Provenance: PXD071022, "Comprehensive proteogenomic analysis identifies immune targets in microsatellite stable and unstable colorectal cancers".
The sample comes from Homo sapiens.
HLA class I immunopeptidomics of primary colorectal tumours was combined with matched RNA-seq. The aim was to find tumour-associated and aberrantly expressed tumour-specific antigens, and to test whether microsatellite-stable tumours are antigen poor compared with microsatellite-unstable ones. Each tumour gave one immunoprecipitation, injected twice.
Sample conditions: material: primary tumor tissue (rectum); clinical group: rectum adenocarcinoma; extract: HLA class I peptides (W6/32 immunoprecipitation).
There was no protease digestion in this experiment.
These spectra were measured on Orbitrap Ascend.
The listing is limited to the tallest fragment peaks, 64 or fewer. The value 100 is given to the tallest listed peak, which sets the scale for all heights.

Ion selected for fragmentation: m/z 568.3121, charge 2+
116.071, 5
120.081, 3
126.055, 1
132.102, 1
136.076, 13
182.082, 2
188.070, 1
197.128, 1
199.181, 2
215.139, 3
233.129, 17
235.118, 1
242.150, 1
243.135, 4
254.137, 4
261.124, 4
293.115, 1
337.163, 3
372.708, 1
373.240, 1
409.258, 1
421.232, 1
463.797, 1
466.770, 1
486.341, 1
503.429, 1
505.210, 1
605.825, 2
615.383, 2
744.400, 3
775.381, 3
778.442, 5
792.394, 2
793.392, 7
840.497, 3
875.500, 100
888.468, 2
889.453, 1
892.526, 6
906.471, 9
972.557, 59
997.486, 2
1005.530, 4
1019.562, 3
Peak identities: 132.10 y1 | 486.34 y4 | 615.38 y5 | 778.44 y6 | 875.50 y7 | 972.56 y8 | 261.12 b2 | 233.13 a2 | 293.12 int. YE | 744.40 int. PYERVV | 136.08 imm(Y)
Rank 1: YPPYERVVL
Certainty: 99%
Theoretical neutral mass: 1134.6073 Da | Share of listed intensity explained: 70% | Cleavages seen: 6 of 8 | Protein: Tight junction protein ZO-3 (TJP3, O95049)